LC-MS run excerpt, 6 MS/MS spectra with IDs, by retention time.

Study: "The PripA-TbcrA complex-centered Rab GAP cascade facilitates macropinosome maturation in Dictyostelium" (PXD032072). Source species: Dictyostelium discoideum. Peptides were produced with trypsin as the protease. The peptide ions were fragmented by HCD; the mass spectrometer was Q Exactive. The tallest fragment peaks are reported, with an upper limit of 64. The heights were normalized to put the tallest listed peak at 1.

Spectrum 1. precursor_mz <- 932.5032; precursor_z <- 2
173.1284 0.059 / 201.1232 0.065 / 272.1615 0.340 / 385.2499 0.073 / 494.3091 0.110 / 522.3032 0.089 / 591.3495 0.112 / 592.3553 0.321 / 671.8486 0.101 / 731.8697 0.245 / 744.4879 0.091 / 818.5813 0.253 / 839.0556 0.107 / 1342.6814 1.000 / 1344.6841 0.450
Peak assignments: 1342.6814 y11; 671.8486 y11^2; 201.1232 b2; 272.1615 b3; 385.2499 b4; 522.3032 b5; 731.8697 y12-NH3^2; 173.1284 a2; 494.3091 a5
Peptide candidates:
* SIAIHPQTYNNHISLR [fairly high]

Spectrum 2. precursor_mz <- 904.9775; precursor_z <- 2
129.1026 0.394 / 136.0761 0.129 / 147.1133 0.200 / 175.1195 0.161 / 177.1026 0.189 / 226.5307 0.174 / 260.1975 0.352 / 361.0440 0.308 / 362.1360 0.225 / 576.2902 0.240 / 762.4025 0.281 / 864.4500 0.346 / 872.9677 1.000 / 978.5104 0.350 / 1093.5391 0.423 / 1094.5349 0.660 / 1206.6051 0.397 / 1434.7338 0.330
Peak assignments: 147.1133 y1; 260.1975 y2; 762.4025 y7; 1093.5391 y10; 1434.7338 b13; 129.1026 y1-H2O; 872.9677 precursor-CH4SO^2; 362.1360 int M(+15.99)VD
Peptide candidates:
* KM(+15.99)VDILTETVSSNDLK [fairly high]

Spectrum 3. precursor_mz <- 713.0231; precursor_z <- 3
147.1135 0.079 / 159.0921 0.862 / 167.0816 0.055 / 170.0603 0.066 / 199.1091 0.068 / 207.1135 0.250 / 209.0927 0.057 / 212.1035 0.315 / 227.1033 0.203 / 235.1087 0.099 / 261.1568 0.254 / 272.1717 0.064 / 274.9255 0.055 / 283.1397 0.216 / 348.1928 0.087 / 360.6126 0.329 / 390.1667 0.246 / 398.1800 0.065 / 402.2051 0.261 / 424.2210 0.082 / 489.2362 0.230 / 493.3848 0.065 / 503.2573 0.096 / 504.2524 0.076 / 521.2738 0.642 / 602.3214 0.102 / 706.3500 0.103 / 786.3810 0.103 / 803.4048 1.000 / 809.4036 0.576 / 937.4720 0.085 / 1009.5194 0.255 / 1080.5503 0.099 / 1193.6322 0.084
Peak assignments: 147.1135 y1; 261.1568 y2; 424.2210 y3; 521.2738 y4; 706.3500 y6; 803.4048 y7; 402.2051 y7^2; 503.2573 b4; 602.3214 b5; 937.4720 b8; 504.2524 y4-NH3; 786.3810 y7-NH3; 199.1091 int PE-CO; 209.0927 int PE-H2O; 212.1035 int PN; 227.1033 int PE; 283.1397 int PGQ; 390.1667 int PEY; 489.2362 int PEYV; 159.0921 immonium W
Peptide candidates:
* LPEYVSTFPNWPGQPYNK [high]

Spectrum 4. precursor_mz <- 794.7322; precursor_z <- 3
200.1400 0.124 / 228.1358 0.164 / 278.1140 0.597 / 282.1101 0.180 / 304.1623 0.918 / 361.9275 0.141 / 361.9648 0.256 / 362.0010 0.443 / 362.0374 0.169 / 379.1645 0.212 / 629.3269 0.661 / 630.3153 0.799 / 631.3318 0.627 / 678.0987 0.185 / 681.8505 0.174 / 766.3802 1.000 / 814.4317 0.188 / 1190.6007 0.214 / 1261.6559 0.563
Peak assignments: 304.1623 y2; 629.3269 y5; 766.3802 y6; 1261.6559 y11; 631.3318 y11^2; 681.8505 y12^2; 278.1140 b2; 379.1645 b3; 200.1400 int QV-CO; 228.1358 int QV
Peptide candidates:
* YNTWQVIDTPGILDHPLDER [fairly high]

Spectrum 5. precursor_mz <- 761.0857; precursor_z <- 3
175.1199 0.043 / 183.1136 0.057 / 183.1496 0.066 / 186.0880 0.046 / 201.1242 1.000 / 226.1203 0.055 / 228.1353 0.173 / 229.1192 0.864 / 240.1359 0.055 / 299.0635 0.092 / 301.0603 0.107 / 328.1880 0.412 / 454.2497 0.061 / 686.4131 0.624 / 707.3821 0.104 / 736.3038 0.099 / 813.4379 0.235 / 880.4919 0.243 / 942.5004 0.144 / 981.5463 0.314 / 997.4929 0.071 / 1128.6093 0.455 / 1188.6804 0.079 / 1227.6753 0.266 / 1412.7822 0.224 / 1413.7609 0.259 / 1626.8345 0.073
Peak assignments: 686.4131 y6; 880.4919 y8; 981.5463 y9; 1128.6093 y10; 1227.6753 y11; 813.4379 y16^2; 229.1192 b2; 328.1880 b3; 201.1242 a2; 186.0880 int GQ; 228.1353 int QV
Peptide candidates:
* DIVAGSIGGVGQVFTGHPLDTIK [fairly high]

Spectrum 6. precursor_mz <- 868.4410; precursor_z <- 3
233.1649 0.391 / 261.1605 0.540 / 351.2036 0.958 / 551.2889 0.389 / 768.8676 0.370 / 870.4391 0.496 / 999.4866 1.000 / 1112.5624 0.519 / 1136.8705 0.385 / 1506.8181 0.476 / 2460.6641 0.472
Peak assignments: 351.2036 y3; 551.2889 y5; 870.4391 y8; 999.4866 y9; 1112.5624 y10; 261.1605 b2; 233.1649 a2
Peptide candidates:
* IFVGNLTENVESSTLETAFAEFGK [fairly high]